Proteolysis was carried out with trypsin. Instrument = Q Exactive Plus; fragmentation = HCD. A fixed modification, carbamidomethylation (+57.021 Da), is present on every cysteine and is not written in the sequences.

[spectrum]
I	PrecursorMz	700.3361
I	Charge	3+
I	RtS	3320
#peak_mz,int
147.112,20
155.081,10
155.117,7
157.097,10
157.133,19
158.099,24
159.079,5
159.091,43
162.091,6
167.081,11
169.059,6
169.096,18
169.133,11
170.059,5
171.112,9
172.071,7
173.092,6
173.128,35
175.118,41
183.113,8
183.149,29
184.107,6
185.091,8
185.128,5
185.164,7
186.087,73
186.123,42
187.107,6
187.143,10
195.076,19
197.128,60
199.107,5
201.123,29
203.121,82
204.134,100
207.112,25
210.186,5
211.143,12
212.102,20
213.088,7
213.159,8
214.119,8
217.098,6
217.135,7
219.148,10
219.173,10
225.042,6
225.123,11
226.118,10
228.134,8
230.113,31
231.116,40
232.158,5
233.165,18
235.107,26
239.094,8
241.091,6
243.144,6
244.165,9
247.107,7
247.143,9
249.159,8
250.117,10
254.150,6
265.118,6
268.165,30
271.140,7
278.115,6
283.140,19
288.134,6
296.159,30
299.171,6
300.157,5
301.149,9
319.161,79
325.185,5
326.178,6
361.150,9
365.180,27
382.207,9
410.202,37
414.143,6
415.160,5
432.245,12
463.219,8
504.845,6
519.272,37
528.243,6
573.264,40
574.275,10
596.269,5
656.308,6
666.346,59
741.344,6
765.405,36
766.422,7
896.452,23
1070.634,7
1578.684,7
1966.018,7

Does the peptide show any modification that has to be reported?
Yes, namely cyclisation to pyroglutamate on the N-terminus.

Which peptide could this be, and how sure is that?
(pyro)-QLANYTQMGGGVMVFSLDGK
Match probability: 0.99

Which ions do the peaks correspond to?
147.112 -> y(1), 204.134 -> y(2), 319.161 -> y(3), 432.245 -> y(4), 519.272 -> y(5), 666.346 -> y(6), 765.405 -> y(7), 896.452 -> y(8), 225.123 -> b(2), 296.159 -> b(3), 410.202 -> b(4), 573.264 -> b(5), 186.123 -> y(2)-H2O, 187.107 -> y(2)-NH3, 301.149 -> y(3)-H2O, 207.112 -> b(2)-H2O, 656.308 -> b(6)-H2O, 197.128 -> a(2), 268.165 -> a(3), 382.207 -> a(4), 172.071 -> internal-GGG, 214.119 -> internal-GGV, 271.140 -> internal-GGGV, 299.171 -> internal-LAN, 361.150 -> internal-TQM, 463.219 -> internal-FSLD

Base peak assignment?
The peak at m/z 204.134 is assigned to y(2), which represents the last 2 residues (GK), charge 1+.

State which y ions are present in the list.
y1, y2, y3, y4, y5, y6, y7 and y8.